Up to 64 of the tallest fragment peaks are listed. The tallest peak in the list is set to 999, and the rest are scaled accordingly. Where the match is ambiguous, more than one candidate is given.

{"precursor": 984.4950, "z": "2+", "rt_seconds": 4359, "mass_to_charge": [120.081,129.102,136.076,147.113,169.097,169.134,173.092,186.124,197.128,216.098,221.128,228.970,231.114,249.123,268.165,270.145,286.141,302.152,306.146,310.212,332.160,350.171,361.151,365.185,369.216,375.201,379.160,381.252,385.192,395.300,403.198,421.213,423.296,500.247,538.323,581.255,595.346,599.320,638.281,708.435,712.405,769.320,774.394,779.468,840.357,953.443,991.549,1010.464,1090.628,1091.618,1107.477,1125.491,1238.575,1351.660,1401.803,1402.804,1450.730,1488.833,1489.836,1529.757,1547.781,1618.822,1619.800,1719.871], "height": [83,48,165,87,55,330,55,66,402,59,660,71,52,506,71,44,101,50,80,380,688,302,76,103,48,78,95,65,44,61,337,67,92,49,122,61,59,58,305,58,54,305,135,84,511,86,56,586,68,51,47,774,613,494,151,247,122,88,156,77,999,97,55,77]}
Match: TFTAPVLIDGIAMGSESMK
Confidence: 0.99
Not ruled out: none in contention
Calculated monoisotopic mass: 1966.9744 Da
Precursor mass error: +0.5 ppm
Intensity explained: 84%
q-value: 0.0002
Measured neutral mass: 1966.975 Da
Interpreted peaks: F immonium (120.081) | y1-H2O (129.102) | y1 (147.113) | internal-AP (169.097) | internal-PV-CO (169.134) | internal-TA (173.092) | internal-PV (197.128) | a2 (221.128) | b2-H2O (231.114) | b2 (249.123) | internal-APV (268.165) | internal-TAP (270.145) | internal-IDG (286.141) | internal-PVL (310.212) | b3-H2O (332.160) | b3 (350.171) | y3 (365.185) | internal-TAPV (369.216) | internal-APVL (381.252) | b4-H2O (403.198) | internal-PVLI (423.296) | b5-H2O (500.247) | internal-PVLID (538.323) | y5 (581.255) | internal-PVLIDG (595.346) | b6-H2O (599.320) | y6 (638.281) | b7-H2O (712.405) | y7 (769.320) | y15++ (774.394) | y8 (840.357) | y9 (953.443) | y10 (1010.464) | y11-H2O (1107.477) | y11 (1125.491) | y12 (1238.575) | y13 (1351.660) | y14 (1450.730) | y15-H2O (1529.757) | y15 (1547.781) | y16 (1618.822) | y17 (1719.871)

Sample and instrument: Sample details: organism: Metallosphaera javensis and Candidatus Micrarchaeota ARM-1; material: whole cells; treatment: co-culture with symbiont ARM-1. Digestion: trypsin. Spectra were acquired by HCD fragmentation; the instrument was Orbitrap Exploris 480.